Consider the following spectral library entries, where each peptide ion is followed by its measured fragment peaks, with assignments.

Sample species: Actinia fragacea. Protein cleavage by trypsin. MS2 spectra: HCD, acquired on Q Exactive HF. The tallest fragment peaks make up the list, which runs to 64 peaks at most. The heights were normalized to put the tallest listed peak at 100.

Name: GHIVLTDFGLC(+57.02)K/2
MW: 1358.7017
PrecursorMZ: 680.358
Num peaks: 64
101.071 13
102.055 8
110.071 23 immonium H
120.080 28 immonium F
129.102 27 y1-H2O+
130.086 9 y1-NH3+
133.043 9 immonium C(cam)
136.075 16
143.081 8
143.118 8
147.112 15 y1+
157.133 49
159.112 9
167.092 13 a2+
173.128 11
175.118 18
178.060 19
185.128 31
195.087 100 b2+
197.128 7
201.123 15
211.146 12
212.102 9
215.138 10
216.097 26
228.134 9
229.118 31
242.148 7
246.180 7
249.159 7
277.154 9
299.170 13
300.154 30
307.142 18 y2+
308.171 56 b3+
407.238 15 b4+
446.263 10
477.246 10 y4+
506.274 11
523.285 10
530.792 12
561.293 8
619.355 19
624.316 15 y5+
662.836 7
674.378 10
745.416 9
775.448 25
816.453 17
818.422 25
840.389 16 y7+
876.493 17
929.456 13
931.479 32
946.472 9
953.470 22 y8+
963.521 15
971.510 8
1030.549 9
1052.540 37 y9+
1060.575 72
1144.594 13
1165.626 21 y10+
1174.617 12
Confidence in the match: very strong

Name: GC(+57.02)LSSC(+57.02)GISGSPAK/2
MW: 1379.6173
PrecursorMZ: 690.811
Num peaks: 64
101.071 21
102.055 15
110.071 20
120.081 12
129.102 57 y1-H2O+
130.086 13 y1-NH3+
133.043 9 immonium C(cam)
136.075 19
147.076 15
147.112 25 y1+
156.076 15
169.133 13
171.148 22
175.118 20
187.071 13
190.064 15 a2+
197.128 10
199.143 52
201.032 17
201.123 16 y2-NH3+
215.138 10
218.058 100 b2+
218.149 9 y2+
240.133 33 int GIS-H2O
242.112 15 int GSP
243.133 12
253.128 13
258.144 10 int GIS
260.106 9
260.160 18
262.085 13
274.102 9
315.201 40 y3+
331.141 24 b3+
333.121 75
340.160 13
343.196 10
404.193 26
412.218 8
418.173 9 b4+
432.189 50
446.204 13
459.254 9 y5+
500.246 11
526.734 9
535.738 43
545.273 15
546.285 35 y6+
592.281 12
716.389 27 y8+
759.321 10
779.341 11
780.343 16
807.393 14
831.401 9
874.348 21
876.420 31 y9+
943.407 17
963.452 44 y10+
973.417 11
1050.483 87 y11+
1052.464 9
1070.470 66
1163.567 38 y12+
Confidence in the match: very strong

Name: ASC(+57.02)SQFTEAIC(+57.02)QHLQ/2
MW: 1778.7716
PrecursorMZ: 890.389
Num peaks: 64
101.071 16 immonium Q
110.071 12 immonium H
120.081 15 immonium F
129.102 16
131.117 36
133.043 56 immonium C(cam)
136.075 44
147.076 10 y1+
147.112 13
157.133 10
159.076 14 b2+
186.086 21
210.087 11
210.832 14
216.097 14 int SQ
235.143 12
246.126 13 int IC(+57.02)-CO
248.069 20 int SC(+57.02)
251.149 15 int HL
257.095 9
260.159 11 y2+
274.121 50 int IC(+57.02)
276.117 10
297.118 17
300.154 9
301.095 73 b3-H2O+
315.129 30
319.106 24 b3+
334.174 11
346.175 14
358.116 13 int C(+57.02)SQ-H2O
376.127 29 int C(+57.02)SQ
397.218 59 y3+
406.137 11 b4+
423.165 20
426.154 26 int C(+57.02)QH
437.184 14
516.184 18 b5-H2O+
525.273 19 y4+
534.195 13 b5+
539.237 28 int IC(+57.02)QH
610.276 10
652.321 11
681.260 13 b6+
685.305 99 y5+
723.358 15
739.313 12
798.389 37 y6+
840.362 16
852.399 15 y7-NH3+
869.425 62 y7+
880.441 15
953.446 15
980.457 12 y8-H2O+
987.429 11
998.467 53 y8+
1091.510 11
1092.519 12
1099.514 100 y9+
1166.532 15
1228.574 13 y10-H2O+
1246.585 65 y10+
1357.620 15 y11-NH3+
1461.674 27 y12+
Confidence in the match: very strong

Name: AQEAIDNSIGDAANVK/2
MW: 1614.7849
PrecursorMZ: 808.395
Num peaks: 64
110.071 7
129.102 15 y1-H2O+
130.086 7 y1-NH3+
136.075 5
147.112 19 y1+
155.081 5
172.107 6 a2+
183.076 37 b2-NH3+
200.102 100 b2+
201.087 13 int EA
202.119 21
202.130 6
209.103 16
210.723 15
229.117 5 int ID
244.038 6
246.180 8 y2+
258.108 11 int QE
268.165 5
272.159 22
312.117 16 b3-NH3+
314.170 8 int EAI
327.213 42
329.144 59 b3+
343.196 5 y3-NH3+
357.139 6
360.222 16 y3+
366.129 6
369.132 9
372.096 10
383.153 14 b4-NH3+
397.207 7
400.181 43 b4+
407.239 8
412.182 5
425.201 6
431.259 15 y4+
468.241 5
482.296 13
485.269 7 y5-NH3+
502.296 28 y5+
513.266 9 b5+
520.322 7
531.220 5
537.349 5
549.229 8
617.322 9 y6+
674.343 53 y7+
709.432 37
787.429 29 y8+
790.407 45
874.457 24 y9+
957.422 6
971.477 6 y10-NH3+
988.501 38 y10+
1086.504 13 y11-NH3+
1103.528 95 y11+
1131.419 5
1147.618 6
1199.585 6 y12-NH3+
1216.611 36 y12+
1287.650 32 y13+
1398.684 10 y14-H2O+
1416.687 24 y14+
Confidence in the match: very strong

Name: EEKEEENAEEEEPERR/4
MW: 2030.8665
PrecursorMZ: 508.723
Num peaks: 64
101.071 26
102.055 82 a1+
110.071 27
120.080 14
129.065 13
129.102 100
130.086 15
133.043 14
136.075 17
147.112 38
155.081 17
158.092 16 y1-NH3+
159.076 15
173.091 24
173.128 18
175.118 59 y1+
195.076 15
201.086 19
201.122 37
209.091 16
213.086 20
229.118 17
231.097 15 a2+
235.106 16
240.134 12
241.081 35 b2-H2O+
244.092 13
244.165 15
270.106 20
279.159 31 y4++
331.219 13 y2+
337.185 17
343.682 14 y5++
349.169 14
355.123 16
355.195 16
374.213 21
387.681 12
408.201 26 y6++
463.717 22 y7-H2O++
472.723 76 y7++
480.207 22
489.238 70
498.216 23 b4-H2O+
500.229 15
500.266 23
500.762 13
514.270 26
528.239 21 y8-H2O++
537.242 52 y8++
540.287 13 y4-NH3+
549.285 13
572.761 63 y9++
600.271 23
617.295 68
627.259 15 b5-H2O+
629.785 15 y10++
630.281 18 y10++ isotope
789.406 17
804.379 18
817.411 36
860.440 16
888.459 16
918.427 14
Confidence in the match: very strong